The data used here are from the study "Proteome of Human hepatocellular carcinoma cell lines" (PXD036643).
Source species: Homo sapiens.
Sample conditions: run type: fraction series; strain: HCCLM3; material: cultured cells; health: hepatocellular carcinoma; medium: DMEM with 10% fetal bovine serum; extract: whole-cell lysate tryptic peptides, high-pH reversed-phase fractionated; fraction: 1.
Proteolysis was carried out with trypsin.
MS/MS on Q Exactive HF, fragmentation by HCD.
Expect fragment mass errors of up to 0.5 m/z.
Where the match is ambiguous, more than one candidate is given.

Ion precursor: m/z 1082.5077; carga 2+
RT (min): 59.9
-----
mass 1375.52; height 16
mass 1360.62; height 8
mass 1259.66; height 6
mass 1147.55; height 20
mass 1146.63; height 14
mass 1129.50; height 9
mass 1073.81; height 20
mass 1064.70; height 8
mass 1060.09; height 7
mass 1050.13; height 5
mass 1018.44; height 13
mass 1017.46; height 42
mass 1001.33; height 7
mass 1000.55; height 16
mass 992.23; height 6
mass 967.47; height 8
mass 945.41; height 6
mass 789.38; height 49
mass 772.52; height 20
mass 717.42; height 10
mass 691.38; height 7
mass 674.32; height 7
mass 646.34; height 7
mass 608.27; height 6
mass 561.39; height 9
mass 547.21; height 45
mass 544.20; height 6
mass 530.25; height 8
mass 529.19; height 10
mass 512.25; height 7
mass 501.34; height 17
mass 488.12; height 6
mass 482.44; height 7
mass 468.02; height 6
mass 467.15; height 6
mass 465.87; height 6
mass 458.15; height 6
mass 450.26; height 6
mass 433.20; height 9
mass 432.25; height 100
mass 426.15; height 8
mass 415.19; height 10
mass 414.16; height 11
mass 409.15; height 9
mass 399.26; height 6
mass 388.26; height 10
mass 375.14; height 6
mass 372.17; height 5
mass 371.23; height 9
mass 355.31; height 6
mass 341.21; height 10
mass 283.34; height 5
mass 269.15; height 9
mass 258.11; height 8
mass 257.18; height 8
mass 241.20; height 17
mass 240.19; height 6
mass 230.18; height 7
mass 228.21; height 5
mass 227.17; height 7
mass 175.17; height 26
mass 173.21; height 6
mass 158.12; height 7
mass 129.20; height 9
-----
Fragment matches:
432.25 → y4
789.38 → b6
547.21 → y5
1017.46 → b8
175.17 → y1
1073.81 → p-H2O(2+)
1147.55 → y10
1375.52 → y12
1000.55 → b8-NH3 or y9-H2O
1146.63 → b9
1018.44 → y9
414.16 → y4-H2O
529.19 → y5-H2O
269.15 → b2-NH3
433.20 → b3
561.39 → b4
1129.50 → b9-NH3 or y10-H2O
129.20 → a1
257.18 → y2-NH3
1360.62 → a11
646.34 → a5
674.32 → b5
158.12 → y1-NH3
375.14 → y3
544.20 → b4-NH3
1259.66 → b10
Candidates, best first:
1. REFQLDLDEIENDN(+0.98)GTVR - near certain
Monoisotopic mass: 2163.0080 Da | Mass error: -3.3 ppm | Intensity explained: 61% | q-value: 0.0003 | Taxon: Homo sapiens | Residues the ladder does not order: R1-F3, L7-D8, E11-D13, T16-V17